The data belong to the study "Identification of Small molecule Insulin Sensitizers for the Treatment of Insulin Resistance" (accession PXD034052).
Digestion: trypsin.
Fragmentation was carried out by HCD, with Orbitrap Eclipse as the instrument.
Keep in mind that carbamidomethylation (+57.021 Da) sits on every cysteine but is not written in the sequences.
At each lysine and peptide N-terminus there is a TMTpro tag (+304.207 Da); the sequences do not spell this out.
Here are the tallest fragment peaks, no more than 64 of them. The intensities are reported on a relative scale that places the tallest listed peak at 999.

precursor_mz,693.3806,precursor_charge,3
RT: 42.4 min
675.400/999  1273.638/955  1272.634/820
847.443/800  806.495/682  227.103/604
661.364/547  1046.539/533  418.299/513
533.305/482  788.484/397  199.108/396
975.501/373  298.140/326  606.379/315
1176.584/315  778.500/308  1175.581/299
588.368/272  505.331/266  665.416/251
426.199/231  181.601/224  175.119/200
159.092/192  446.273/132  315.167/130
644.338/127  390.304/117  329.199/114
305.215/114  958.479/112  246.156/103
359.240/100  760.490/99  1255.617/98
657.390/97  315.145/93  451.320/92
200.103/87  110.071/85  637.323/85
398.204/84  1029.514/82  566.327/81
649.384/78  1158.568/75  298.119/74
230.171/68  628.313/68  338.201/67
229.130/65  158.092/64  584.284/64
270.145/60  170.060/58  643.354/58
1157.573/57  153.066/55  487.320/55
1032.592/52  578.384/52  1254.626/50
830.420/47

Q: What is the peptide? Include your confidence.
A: LSTSIPEAQWQSSLAR [99%]

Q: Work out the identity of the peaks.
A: 175.119 [y_1] | 246.156 [y_2] | 359.240 [y_3] | 446.273 [y_4] | 533.305 [y_5] | 661.364 [y_6] | 847.443 [y_7] | 975.501 [y_8] | 1046.539 [y_9] | 1175.581 [y_10] | 1272.634 [y_11] | 418.299 [b_1] | 505.331 [b_2] | 606.379 [b_3] | 806.495 [b_5] | 1032.592 [b_7] | 158.092 [y_1-NH3] | 229.130 [y_2-NH3] | 643.354 [y_6-H2O] | 644.338 [y_6-NH3] | 830.420 [y_7-NH3] | 958.479 [y_8-NH3] | 1029.514 [y_9-NH3] | 1157.573 [y_10-H2O] | 1254.626 [y_11-H2O] | 1255.617 [y_11-NH3] | 628.313 [y_11-NH3++] | 487.320 [b_2-H2O] | 588.368 [b_3-H2O] | 675.400 [b_4-H2O] | 788.484 [b_5-H2O] | 390.304 [a_1] | 578.384 [a_3] | 778.500 [a_5] | 199.108 [int. PE-CO] | 200.103 [int. AQ] | 227.103 [int. PE] | 298.140 [int. PEA] | 315.145 [int. QW] | 426.199 [int. PEAQ] | 159.092 [imm. W] | 305.215 [whole tag] | 1158.568 [y_10-H2O M+1] | 1176.584 [y_10 M+1] | 1273.638 [y_11 M+1]

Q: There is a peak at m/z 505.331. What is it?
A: The annotation at m/z 505.331 is b_2, which stands for the first 2 residues (LS), charge 1+.

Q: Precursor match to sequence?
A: We calculate m/z 693.3782, so the error is +3.4 ppm.